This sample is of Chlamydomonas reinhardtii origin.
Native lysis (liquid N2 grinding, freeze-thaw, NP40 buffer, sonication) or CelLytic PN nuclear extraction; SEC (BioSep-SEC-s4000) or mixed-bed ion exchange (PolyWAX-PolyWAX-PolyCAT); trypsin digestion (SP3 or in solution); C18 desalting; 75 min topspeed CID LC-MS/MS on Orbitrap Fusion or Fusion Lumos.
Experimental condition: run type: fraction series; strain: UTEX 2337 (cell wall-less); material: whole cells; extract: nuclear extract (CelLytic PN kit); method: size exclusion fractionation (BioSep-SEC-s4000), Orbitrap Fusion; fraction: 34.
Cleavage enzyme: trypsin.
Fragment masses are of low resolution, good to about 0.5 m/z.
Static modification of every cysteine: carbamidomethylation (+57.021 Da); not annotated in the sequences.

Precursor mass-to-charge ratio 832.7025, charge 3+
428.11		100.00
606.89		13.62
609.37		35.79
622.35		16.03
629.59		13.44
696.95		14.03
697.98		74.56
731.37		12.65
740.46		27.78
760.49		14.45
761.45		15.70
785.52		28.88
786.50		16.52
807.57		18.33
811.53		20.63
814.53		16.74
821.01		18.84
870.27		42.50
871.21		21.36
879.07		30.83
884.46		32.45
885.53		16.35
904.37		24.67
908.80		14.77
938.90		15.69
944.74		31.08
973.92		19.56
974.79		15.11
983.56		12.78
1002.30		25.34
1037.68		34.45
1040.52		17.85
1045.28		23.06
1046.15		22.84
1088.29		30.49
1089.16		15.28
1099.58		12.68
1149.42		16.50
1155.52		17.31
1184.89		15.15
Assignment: HDANIAYVSQLEDGGDAMDATFR (0.99)
Modifications: none | Elemental formula: C105H158N30O39S | Calculated mass: 2495.1023 Da | Precursor error: -6.7 ppm | Intensity explained: 46% | Cleavages seen: 15 of 22 | Neutral mass: 2495.086 Da
Explained peaks: y5 (609.37); b20(2+) (1037.68); b8 (884.46); b18(2+) (944.74); b17(2+) (879.07); b21(2+) (1088.29); b7 (785.52); y6 (740.46); b19(2+) (1002.30); y7 (811.53); y18(2+) (973.92); y10 (1040.52); y11 (1155.52); b7 iso1 (786.50); b8 iso1 (885.53); b6 (622.35); b11(2+) (606.89); y9 (983.56); b10 (1099.58)